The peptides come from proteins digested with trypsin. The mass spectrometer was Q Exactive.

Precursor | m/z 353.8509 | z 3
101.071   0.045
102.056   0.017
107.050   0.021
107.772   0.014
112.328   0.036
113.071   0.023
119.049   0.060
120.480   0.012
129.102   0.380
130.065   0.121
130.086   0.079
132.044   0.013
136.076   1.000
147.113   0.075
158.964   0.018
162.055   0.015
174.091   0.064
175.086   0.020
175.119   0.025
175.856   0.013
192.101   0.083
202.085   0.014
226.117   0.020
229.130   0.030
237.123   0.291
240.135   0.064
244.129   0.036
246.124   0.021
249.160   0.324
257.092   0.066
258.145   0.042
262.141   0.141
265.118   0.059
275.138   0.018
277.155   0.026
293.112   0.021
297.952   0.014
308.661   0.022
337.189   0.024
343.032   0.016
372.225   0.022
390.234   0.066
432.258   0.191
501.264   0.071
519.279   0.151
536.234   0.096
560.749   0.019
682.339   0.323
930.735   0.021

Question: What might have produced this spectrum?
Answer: TYIYEKDK
Est. probability: 0.99

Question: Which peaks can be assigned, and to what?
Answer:
136.076  imm Y
129.102  y1-H2O
249.160  internal YI-CO
682.339  y5
237.123  a2
519.279  y4
262.141  y2
536.234  internal YEKD
130.086  y1-NH3
147.113  y1
501.264  y4-H2O
390.234  y3
240.135  internal EK-H2O
265.118  b2
258.145  internal EK
244.129  y2-H2O
277.155  internal YI
372.225  y3-H2O
293.112  internal YE
102.056  imm E

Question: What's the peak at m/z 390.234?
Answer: At m/z 390.234 the ion is y3, which denotes the last 3 residues (KDK), charge 1+.

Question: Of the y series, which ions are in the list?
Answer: y1, y2, y3, y4 and y5.

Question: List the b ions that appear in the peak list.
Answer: b2.